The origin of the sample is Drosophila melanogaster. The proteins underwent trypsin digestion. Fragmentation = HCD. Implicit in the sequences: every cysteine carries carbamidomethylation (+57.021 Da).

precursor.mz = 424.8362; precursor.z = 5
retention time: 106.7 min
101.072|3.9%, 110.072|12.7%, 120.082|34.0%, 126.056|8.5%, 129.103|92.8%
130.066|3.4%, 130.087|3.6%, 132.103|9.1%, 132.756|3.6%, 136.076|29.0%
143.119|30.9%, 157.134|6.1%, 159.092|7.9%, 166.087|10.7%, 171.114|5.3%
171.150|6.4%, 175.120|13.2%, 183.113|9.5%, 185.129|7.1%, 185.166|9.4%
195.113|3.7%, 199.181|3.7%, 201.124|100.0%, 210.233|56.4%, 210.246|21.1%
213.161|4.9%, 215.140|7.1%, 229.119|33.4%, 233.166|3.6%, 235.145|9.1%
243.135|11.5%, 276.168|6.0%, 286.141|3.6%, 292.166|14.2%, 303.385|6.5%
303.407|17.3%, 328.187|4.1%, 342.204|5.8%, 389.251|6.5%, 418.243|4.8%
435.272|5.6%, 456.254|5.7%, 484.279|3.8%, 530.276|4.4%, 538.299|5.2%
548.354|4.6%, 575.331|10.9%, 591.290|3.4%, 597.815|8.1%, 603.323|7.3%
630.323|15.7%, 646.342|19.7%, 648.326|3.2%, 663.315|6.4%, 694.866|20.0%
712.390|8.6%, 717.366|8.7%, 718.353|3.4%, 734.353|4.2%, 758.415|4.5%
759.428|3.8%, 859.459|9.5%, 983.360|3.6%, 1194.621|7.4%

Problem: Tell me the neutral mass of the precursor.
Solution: 2119.145 Da; that is (m/z − 1.00728) times 5.

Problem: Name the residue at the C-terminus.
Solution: Arginine (R).

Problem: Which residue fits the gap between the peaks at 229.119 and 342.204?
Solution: Gap: 113.085 | Match: leucine or isoleucine (L/I) | Residue mass: 113.084

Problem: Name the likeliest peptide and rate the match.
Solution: LDLVYKPPPTHFHWITR [firm]

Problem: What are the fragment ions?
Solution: 201.124 a2, 120.082 immonium F, 229.119 b2, 136.076 immonium Y, 694.866 y11++, 646.342 y10++, 292.166 internal YK, 175.120 y1, 110.072 immonium H, 575.331 y4, 859.459 y6, 185.166 internal LV-CO, 712.390 y5, 597.815 y9++, 159.092 immonium W, 1194.621 y9, 215.140 internal IT, 389.251 y3, 276.168 y2, 342.204 b3, 213.161 internal LV, 530.276 internal PPPTH, 328.187 internal DLV, 195.113 internal PP